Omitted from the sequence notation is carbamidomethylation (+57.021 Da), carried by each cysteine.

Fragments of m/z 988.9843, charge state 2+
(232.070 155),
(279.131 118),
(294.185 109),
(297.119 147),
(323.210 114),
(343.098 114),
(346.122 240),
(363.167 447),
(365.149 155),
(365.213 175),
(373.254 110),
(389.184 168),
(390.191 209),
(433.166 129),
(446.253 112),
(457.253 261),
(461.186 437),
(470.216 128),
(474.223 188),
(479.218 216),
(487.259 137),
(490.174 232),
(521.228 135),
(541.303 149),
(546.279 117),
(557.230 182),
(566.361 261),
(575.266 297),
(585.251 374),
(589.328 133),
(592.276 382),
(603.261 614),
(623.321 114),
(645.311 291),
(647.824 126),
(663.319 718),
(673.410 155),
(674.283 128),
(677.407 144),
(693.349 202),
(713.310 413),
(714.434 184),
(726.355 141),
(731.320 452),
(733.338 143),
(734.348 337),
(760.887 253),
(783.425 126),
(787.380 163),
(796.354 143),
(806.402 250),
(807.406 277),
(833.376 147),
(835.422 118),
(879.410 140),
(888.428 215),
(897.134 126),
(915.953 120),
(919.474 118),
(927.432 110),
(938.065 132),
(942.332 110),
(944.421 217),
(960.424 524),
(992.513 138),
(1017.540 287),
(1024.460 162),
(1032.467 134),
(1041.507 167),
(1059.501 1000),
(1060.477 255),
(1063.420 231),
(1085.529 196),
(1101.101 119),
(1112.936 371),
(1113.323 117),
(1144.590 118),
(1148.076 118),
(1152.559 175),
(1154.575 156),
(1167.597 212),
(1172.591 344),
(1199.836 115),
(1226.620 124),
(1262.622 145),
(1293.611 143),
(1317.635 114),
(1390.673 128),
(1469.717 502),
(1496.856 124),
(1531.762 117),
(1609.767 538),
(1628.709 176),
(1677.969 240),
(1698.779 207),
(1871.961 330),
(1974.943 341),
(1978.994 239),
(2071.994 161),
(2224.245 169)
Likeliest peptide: TEDSGLQTQVIAAATQCAL 99%
Monoisotopic mass: 1975.9521 Da
Precursor mass error: +1.0 ppm
Intensity explained: 36%
Protein's organism: Homo sapiens
Precursor neutral mass: 1975.954 Da
Specificity: one end was not made by the enzyme
Order not fixed by the main ion series: T1-D3, S4-G5, T8-Q9, T15-Q16, C17-L19
Ion assignments: 346.122 = b3, 363.167 = y3, 490.174 = b5, 575.266 = a6, 585.251 = b6-H2O, 592.276 = y5, 603.261 = b6, 645.311 = y6-H2O, 663.319 = y6, 713.310 = b7-H2O, 731.320 = b7, 734.348 = y7, 787.380 = y8-H2O, 960.424 = b9, 1017.540 = y10, 1059.501 = b10, 1144.590 = a11, 1154.575 = b11-H2O, 1172.591 = b11, 1469.717 = b15-NH3

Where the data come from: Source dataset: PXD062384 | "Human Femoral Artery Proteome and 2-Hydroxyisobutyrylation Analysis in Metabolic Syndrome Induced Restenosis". The material is from Homo sapiens. Peptides were produced with trypsin as the protease. Analysis was carried out on timsTOF Pro. Where isotope peaks gave a fragment's charge, it was converted to its singly charged m/z.